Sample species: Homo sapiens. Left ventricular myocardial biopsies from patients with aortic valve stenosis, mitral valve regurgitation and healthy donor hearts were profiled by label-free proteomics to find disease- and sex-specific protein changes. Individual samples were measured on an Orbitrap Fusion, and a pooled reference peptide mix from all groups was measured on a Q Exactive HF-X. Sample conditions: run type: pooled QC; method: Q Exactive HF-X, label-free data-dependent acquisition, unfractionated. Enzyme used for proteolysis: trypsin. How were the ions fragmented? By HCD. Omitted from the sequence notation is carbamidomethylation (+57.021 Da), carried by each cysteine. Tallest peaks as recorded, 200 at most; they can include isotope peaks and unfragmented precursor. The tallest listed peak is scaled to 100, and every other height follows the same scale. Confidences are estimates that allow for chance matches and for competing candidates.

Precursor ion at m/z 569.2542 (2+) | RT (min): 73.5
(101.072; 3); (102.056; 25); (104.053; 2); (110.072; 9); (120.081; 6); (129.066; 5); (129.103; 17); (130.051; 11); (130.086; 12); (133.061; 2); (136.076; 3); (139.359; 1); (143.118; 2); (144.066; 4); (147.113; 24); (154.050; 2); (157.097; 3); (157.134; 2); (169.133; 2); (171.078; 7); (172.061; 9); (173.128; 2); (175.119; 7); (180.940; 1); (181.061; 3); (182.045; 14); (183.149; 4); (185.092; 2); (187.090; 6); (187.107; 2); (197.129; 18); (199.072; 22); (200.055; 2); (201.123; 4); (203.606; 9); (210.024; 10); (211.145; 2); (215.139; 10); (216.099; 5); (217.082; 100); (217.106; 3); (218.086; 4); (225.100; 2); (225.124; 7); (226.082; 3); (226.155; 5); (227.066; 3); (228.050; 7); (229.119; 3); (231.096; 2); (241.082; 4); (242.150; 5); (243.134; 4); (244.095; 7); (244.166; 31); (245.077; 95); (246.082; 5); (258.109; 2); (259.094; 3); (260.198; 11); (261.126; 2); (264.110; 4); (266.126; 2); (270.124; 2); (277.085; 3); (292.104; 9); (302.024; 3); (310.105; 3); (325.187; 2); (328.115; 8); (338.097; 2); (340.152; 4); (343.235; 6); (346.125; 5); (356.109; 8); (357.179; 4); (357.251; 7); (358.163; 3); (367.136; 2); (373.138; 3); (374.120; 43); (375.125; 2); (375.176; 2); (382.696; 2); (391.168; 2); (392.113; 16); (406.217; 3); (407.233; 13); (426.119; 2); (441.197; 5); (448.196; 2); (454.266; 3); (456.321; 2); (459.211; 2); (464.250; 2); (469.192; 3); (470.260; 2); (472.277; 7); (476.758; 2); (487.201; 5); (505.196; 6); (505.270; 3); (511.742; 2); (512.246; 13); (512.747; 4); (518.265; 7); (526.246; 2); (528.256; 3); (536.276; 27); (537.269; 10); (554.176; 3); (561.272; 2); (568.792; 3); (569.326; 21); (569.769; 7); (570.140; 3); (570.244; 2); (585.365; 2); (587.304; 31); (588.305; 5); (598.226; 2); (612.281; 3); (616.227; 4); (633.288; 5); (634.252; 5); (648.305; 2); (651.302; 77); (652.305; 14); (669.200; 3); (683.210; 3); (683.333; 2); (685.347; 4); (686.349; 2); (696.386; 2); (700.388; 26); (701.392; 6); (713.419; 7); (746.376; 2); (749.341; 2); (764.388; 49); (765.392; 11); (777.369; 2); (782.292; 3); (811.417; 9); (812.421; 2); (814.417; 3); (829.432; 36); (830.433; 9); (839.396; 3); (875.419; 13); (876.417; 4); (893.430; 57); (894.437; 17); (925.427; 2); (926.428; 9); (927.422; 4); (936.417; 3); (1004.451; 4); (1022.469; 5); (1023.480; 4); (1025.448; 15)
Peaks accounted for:
102.06 → imm E
104.05 → imm M
129.10 → y1-H2O
130.09 → y1-NH3
147.11 → y1
201.12 → ID-CO internal
215.14 → EI-CO internal
217.08 → a2
218.09 → a2 isotope
225.12 → EI-H2O internal
227.07 → b2-H2O
228.05 → b2-NH3
229.12 → ID internal
231.10 → EE-CO internal
241.08 → EE-H2O internal
243.13 → EI internal
245.08 → b2
246.08 → b2 isotope
259.09 → EE internal
260.20 → y2
261.13 → M(+15.99)I internal
277.09 → EM(+15.99) internal
340.15 → EID-H2O internal
343.24 → y3-CH4SO
346.13 → a3
356.11 → b3-H2O
358.16 → EID internal
374.12 → b3
375.13 → b3 isotope
382.70 → y6 2+
392.11 → DEM(+15.99) internal
407.23 → y3
459.21 → a4
469.19 → b4-H2O
472.28 → y4-CH4SO
487.20 → b4
505.20 → IDEM(+15.99) internal
511.74 → y8 2+
518.27 → y4-H2O
536.28 → y4
587.30 → y5-CH4SO
588.31 → y5-CH4SO isotope
633.29 → y5-H2O
651.30 → y5
652.31 → y5 isotope
700.39 → y6-CH4SO
701.39 → y6-CH4SO isotope
746.38 → y6-H2O
764.39 → y6
765.39 → y6 isotope
829.43 → y7-CH4SO
830.43 → y7-CH4SO isotope
875.42 → y7-H2O
876.42 → y7-H2O isotope
893.43 → y7
894.44 → y7 isotope
1022.47 → y8
1023.48 → y8 isotope
Proposed peptides:
1) N(+0.98)EEIDEM(+15.99)IK [99%]
Cleavages seen: 8 of 8 | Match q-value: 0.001 | Source protein: Myosin regulatory light chain 2, ventricular/cardiac muscle isoform (MYL2, P10916) | Position in protein: 63-71 | Organism: Homo sapiens | Precursor neutral mass: 1136.494 Da